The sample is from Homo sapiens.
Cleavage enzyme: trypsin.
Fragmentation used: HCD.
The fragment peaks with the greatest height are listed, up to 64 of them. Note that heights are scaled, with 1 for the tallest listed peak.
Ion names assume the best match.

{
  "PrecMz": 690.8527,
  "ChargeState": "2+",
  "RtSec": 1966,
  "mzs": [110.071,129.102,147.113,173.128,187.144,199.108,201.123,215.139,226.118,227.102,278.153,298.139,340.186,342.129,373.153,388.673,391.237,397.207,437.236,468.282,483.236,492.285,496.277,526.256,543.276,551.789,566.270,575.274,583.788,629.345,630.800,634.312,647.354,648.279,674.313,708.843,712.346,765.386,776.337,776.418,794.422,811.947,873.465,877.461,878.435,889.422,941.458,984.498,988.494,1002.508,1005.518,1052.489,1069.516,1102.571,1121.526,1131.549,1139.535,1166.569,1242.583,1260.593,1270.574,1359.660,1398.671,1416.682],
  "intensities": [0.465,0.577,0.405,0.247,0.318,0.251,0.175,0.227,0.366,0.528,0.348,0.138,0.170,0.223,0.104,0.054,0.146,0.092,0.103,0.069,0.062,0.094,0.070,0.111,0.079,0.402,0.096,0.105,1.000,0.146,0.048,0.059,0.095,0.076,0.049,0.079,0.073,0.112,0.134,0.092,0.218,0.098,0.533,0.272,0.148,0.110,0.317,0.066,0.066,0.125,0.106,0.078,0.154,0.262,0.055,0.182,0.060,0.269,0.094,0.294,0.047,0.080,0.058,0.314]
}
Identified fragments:
  129.10 y1-H2O
  147.11 y1
  187.14 a2
  215.14 b2
  278.15 y2
  373.15 int(PQM[+15.9949])
  391.24 y3
  551.79 y9-CH4SO²⁺
  575.27 y9-NH3²⁺
  583.79 y9²⁺
  634.31 y10²⁺
  647.35 y5
  648.28 int(PQM[+15.9949]FQ)
  776.34 int(PQM[+15.9949]FQQ)
  794.42 y6
  877.46 y7-CH4SO
  941.46 y7
  1005.52 y8-CH4SO
  1052.49 y8-NH3
  1069.52 y8
  1102.57 y9-CH4SO
  1166.57 y9
Likeliest peptide: LTPQM[+15.9949]FQQLMK
Confidence in the match: 99%
Modified residues: oxidation on M5
Molecular formula: C61H101N15O17S2
Precursor error: -2.4 ppm
Share of listed intensity explained: 47%
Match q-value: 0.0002
Protein: Eukaryotic translation initiation factor 4 gamma 1 (EIF4G1, Q04637)